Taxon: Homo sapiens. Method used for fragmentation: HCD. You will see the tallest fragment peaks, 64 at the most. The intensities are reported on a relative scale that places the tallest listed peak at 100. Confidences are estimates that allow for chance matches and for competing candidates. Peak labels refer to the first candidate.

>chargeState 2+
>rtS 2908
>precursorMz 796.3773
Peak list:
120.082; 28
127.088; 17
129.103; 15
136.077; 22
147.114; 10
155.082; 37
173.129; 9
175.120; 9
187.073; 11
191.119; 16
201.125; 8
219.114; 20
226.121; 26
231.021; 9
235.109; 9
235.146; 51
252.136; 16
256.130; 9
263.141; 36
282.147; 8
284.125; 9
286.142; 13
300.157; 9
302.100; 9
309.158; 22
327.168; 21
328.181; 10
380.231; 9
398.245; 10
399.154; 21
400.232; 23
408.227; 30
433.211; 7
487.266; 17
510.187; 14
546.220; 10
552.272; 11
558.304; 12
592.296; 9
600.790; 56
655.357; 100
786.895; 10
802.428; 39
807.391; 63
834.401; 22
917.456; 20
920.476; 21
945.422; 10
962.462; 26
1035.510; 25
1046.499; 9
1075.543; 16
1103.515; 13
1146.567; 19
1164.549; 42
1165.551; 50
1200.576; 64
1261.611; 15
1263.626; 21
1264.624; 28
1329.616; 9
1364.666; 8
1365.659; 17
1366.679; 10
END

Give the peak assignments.
* 120.082 = Imm-F
* 136.077 = Imm-Y
* 175.120 = y1
* 235.146 = a2
* 256.130 = int PAS
* 263.141 = b2
* 284.125 = int EPG
* 302.100 = int GED
* 399.154 = int PGED
* 400.232 = y3
* 487.266 = y4
* 546.220 = int PGEDF
* 558.304 = y5
* 600.790 = y11++
* 655.357 = y6
* 802.428 = y7
* 917.456 = y8
* 1046.499 = y9
* 1103.515 = y10
* 1200.576 = y11
* 1329.616 = y12

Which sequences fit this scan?
- YVEPGEDFPASPQR: 99%

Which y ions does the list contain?
y1, y3, y4, y5, y6, y7, y8, y9, y10, y11 and y12.